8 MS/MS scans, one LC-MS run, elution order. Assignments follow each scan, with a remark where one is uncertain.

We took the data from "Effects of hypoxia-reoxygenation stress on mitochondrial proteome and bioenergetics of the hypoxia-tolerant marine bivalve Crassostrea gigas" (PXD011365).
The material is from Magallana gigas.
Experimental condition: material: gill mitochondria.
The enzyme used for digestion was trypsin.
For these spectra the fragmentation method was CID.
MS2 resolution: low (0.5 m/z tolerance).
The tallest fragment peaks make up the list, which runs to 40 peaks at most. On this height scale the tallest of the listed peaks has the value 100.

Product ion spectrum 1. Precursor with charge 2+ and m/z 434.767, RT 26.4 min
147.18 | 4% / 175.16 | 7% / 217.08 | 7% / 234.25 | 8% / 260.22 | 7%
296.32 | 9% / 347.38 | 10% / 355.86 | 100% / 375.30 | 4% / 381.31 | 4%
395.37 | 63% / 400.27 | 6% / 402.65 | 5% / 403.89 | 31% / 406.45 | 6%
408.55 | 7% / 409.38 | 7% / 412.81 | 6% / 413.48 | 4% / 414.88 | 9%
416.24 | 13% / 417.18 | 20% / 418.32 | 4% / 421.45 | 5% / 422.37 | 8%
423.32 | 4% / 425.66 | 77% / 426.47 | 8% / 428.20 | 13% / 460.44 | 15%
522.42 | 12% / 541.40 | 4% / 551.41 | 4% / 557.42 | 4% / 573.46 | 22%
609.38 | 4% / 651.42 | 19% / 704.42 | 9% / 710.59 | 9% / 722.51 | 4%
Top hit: GTHILSIK - secure, 99%
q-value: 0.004
Observed mass: 867.519 Da
Annotated peaks: 147.18 [y1], 260.22 [y2], 296.32 [b3], 347.38 [y3], 355.86 [y6(2+)], 381.31 [a4], 406.45 [y7(2+)], 409.38 [b4], 425.66 [parent-H2O(2+)], 460.44 [y4], 522.42 [b5], 573.46 [y5], 609.38 [b6], 710.59 [y6], 722.51 [b7]

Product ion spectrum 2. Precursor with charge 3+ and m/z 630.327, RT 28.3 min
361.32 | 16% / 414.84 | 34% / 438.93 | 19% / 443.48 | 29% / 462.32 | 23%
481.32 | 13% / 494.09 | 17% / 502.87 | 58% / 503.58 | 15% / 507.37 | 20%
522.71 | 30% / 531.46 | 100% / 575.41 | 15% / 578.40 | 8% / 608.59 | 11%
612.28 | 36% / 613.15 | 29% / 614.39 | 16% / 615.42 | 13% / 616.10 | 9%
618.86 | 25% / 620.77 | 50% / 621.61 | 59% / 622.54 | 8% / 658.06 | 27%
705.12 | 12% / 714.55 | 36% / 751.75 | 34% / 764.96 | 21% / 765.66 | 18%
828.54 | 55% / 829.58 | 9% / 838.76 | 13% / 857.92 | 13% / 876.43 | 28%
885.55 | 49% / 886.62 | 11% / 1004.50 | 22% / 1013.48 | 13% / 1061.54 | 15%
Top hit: RGPP(ox)GPP(ox)GQQGPVGLTGER - favoured, 65%
Observed mass: 1887.959 Da
Annotated peaks: 361.32 [y3], 414.84 [y8(2+)], 438.93 [b9(2+)], 443.48 [y9(2+)], 462.32 [y4], 481.32 [b5], 502.87 [b10(2+)], 507.37 [y10(2+)], 531.46 [b11(2+)], 575.41 [y5], 578.40 [b6], 658.06 [b14(2+)], 705.12 [y14(2+)], 714.55 [b15(2+)], 764.96 [b16(2+)], 828.54 [y8], 829.58 [y8 M+1], 838.76 [y17(2+)], 857.92 [b18(2+) or y18-H2O(2+)], 876.43 [b9], 885.55 [y9], 886.62 [y9 M+1], 1004.50 [b10], 1013.48 [y10], 1061.54 [b11]

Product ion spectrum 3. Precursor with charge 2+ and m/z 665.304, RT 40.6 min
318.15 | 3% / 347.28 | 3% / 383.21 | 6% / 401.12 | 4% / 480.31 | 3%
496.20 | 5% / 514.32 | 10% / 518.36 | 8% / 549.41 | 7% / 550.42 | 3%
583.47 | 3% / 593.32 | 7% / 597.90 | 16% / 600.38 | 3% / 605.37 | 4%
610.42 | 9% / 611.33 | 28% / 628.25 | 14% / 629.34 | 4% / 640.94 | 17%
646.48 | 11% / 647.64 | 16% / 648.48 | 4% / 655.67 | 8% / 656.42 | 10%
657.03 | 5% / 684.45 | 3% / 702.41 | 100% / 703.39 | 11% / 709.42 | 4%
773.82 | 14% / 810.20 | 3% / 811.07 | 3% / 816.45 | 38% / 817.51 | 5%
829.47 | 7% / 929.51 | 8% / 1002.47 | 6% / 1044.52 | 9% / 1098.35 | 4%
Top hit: N(deam)GIDLNPSGNDGR - probable, 95%
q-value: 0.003
Observed mass: 1328.593 Da
Annotated peaks: 347.28 [y3], 383.21 [b4-H2O], 401.12 [b4], 496.20 [b5-H2O], 514.32 [b5], 518.36 [y5], 600.38 [a6], 605.37 [y6], 610.42 [b6-H2O], 611.33 [b6-NH3], 628.25 [b6], 629.34 [b6 M+1], 656.42 [parent-H2O(2+)], 684.45 [y7-H2O], 702.41 [y7], 703.39 [y7 M+1], 816.45 [y8], 817.51 [y8 M+1], 929.51 [y9], 1044.52 [y10]

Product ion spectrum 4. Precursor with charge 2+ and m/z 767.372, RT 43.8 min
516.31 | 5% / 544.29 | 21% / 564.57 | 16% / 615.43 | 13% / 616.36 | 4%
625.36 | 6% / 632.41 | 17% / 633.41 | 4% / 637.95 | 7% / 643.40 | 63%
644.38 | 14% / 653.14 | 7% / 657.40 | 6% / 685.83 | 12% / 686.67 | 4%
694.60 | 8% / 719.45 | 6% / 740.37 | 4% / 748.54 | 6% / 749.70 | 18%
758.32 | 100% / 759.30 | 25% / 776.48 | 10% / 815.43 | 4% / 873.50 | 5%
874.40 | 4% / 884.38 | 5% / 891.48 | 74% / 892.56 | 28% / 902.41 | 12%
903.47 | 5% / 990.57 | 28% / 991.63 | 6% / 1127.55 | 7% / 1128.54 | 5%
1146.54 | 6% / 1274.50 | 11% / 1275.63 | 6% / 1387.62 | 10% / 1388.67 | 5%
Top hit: YGGEHVN(deam)GSPFQLK - secure, 99%
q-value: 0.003
Observed mass: 1532.729 Da
Annotated peaks: 516.31 [a5], 544.29 [b5], 564.57 [y10(2+)], 615.43 [y5-NH3], 616.36 [y5-NH3 M+1], 625.36 [b6-H2O], 632.41 [y5], 633.41 [y5 M+1], 643.40 [b6], 644.38 [b6 M+1], 657.40 [y12(2+)], 685.83 [y13(2+)], 719.45 [y6], 740.37 [b7-H2O], 776.48 [y7], 815.43 [b8], 873.50 [y8-H2O], 884.38 [b9-H2O], 891.48 [y8], 892.56 [y8 M+1], 902.41 [b9], 903.47 [b9 M+1], 990.57 [y9], 991.63 [y9 M+1], 1127.55 [y10], 1146.54 [b11], 1274.50 [b12], 1275.63 [b12 M+1], 1387.62 [b13], 1388.67 [b13 M+1]

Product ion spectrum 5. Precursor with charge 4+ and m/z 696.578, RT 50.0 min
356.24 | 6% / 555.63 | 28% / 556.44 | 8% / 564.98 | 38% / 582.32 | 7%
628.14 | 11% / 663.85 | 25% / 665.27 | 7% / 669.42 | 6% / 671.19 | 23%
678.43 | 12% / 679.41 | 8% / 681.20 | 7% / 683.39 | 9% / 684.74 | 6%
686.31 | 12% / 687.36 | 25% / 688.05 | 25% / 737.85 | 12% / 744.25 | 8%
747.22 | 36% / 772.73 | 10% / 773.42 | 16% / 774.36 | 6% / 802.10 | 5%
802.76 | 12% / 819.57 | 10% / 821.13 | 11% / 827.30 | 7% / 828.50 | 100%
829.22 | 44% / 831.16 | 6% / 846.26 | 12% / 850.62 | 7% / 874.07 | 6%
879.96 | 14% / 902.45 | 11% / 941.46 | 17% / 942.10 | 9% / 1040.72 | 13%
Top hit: TGEN(deam)GKVVHIQVDNYPEESMSYGTK - favoured, 70%; else TGENGKVVHIQVDN(deam)YPEESMSYGTK - outside chance, 10%
Localization is not certain.
Observed mass: 2782.283 Da
Annotated peaks (best match): 564.98 [y10(2+)], 628.14 [b17(3+)], 671.19 [b18(3+)], 686.31 [y6], 687.36 [b7], 747.22 [b14(2+)], 772.73 [b21(3+)], 773.42 [y7], 774.36 [y7 M+1], 819.57 [b15-H2O(2+)], 828.50 [b15(2+)], 846.26 [b23(3+)], 879.96 [b24(3+)], 902.45 [y8], 941.46 [b17(2+)], 1040.72 [b19-H2O(2+) or y18-NH3(2+)]

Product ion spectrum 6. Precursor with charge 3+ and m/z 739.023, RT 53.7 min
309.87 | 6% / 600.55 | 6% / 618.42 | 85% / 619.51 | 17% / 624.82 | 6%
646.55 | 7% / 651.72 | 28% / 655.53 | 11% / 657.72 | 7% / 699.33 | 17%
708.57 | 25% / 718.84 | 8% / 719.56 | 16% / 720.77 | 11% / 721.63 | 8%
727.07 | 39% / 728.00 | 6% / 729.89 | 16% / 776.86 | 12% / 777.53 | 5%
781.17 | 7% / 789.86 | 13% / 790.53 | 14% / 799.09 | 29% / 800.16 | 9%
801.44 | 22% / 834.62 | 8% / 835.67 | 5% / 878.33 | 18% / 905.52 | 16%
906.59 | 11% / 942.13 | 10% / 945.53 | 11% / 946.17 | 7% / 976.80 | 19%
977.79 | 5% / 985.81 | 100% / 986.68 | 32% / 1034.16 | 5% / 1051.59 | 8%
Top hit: IMSQSDGSFKVEWTPTSTGR isolated at M+1 - probable, 90%
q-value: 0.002
Observed mass: 2214.047 Da (M+1 peak)
Annotated peaks: 309.87 [y6(2+)], 600.55 [y6-H2O], 618.42 [y6], 619.51 [y6 M+1], 646.55 [b12-H2O(2+)], 655.53 [b12(2+)], 657.72 [y18(3+)], 719.56 [y7 or b7], 776.86 [y14(2+)], 789.86 [b14-H2O(2+)], 799.09 [b14(2+)], 834.62 [y15(2+)], 878.33 [y16(2+)], 905.52 [y8], 906.59 [y8 M+1], 985.81 [y18(2+)]

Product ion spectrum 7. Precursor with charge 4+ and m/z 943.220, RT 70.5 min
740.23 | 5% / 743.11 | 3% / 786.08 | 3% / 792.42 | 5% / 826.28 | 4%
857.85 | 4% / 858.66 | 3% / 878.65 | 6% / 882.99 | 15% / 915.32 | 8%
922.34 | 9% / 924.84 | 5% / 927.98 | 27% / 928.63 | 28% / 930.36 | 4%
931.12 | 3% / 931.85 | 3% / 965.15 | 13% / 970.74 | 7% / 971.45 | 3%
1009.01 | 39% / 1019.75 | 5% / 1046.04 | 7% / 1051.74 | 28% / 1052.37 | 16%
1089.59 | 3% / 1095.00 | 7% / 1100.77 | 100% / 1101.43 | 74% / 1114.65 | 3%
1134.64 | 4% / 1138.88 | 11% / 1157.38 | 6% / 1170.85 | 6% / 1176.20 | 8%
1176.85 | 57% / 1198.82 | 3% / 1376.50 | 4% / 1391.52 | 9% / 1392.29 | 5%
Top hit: IEGGIFENQPISEEGVVKSYDTLEDVKPEQGYAK isolated at M+1 - probable, 85%
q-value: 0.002
Observed mass: 3768.851 Da (M+1 peak)
Annotated peaks: 792.42 [y7], 927.98 [y25(3+)], 971.45 [b9-NH3], 1051.74 [y28(3+)], 1100.77 [y29(3+)], 1134.64 [y10], 1176.20 [y32(3+)], 1391.52 [y25(2+)]

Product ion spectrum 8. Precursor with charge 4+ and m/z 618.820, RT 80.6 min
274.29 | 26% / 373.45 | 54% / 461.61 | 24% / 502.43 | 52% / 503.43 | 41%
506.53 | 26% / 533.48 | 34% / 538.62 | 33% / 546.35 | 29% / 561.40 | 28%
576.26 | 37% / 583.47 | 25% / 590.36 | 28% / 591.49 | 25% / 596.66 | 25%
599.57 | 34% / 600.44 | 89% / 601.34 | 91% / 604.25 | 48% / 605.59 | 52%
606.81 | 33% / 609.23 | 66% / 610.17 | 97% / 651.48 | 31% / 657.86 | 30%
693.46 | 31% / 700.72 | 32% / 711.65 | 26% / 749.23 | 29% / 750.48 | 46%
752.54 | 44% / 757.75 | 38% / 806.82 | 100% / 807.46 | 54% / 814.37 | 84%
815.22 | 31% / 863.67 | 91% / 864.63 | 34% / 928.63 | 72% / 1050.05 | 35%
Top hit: LLLSMGEKDHFN(deam)INLEDEVVR - uncertain, 50%; else LLLSMGEKDHFNINLEDEVVR isolated at M+1 - outside chance, 20%; else LLLSMGEKDHFNIN(deam)LEDEVVR - outside chance, 15%
Observed mass: 2471.251 Da
Annotated peaks (best match): 274.29 [y2], 373.45 [y3], 502.43 [y4], 601.34 [y10(2+)], 657.86 [b17(3+)], 711.65 [y18(3+)], 750.48 [b13(2+)], 807.46 [b14(2+)], 928.63 [b16(2+)]